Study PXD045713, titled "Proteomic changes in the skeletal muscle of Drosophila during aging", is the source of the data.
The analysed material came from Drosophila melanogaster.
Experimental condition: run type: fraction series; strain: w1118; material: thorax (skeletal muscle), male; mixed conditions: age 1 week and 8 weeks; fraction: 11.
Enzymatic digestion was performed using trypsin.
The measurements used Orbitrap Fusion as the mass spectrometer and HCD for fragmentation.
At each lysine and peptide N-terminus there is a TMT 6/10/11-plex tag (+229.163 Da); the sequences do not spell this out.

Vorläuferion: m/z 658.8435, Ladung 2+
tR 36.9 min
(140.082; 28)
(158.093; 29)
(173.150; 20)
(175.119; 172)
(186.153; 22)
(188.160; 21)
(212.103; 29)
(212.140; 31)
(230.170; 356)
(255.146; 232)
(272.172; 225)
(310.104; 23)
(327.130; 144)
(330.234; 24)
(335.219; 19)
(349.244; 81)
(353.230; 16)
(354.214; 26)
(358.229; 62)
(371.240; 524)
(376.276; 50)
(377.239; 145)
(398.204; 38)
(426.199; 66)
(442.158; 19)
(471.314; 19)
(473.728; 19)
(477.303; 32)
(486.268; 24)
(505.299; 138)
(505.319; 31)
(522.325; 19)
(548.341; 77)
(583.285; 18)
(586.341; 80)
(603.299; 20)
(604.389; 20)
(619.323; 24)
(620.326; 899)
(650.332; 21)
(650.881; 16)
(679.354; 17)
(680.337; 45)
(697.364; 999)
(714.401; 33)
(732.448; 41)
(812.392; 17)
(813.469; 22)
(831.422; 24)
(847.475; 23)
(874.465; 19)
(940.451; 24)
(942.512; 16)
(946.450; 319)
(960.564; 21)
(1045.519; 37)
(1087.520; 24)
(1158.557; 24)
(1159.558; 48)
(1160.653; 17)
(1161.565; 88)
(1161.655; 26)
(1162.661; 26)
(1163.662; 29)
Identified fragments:
ion	m/z
y6	697.364
b3	620.326
y3	371.240
tag ion	230.170
b6	946.450
y2-NH3	255.146
y2	272.172
y1	175.119
b1	377.239
int(DPN)	327.130
b2	505.299
a1	349.244
int(PNDV)	426.199
y6-NH3	680.337
b7	1045.519
a2	477.303
y1-NH3	158.093
int(PN)	212.103
y3-NH3	354.214
y8	940.451
b5	831.422
y4	486.268
precursor-NH3²⁺	650.332
b3-NH3	603.299
int(DPND)	442.158
y5-NH3	583.285
y7	812.392
y6-H2O	679.354
y3-H2O	353.230
Assignment: FQDPNDVPR
Match confidence: confident, 99%
PTMs: only the fixed ones | Elemental formula: C55[13C]4H90N15[15N]O18 | Bond coverage: 7 of 8 | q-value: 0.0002 | Protein: RE54691p (Dmel\CG3803, Q9W1F5) | Species: Drosophila melanogaster | Order taken from the database: P4-N5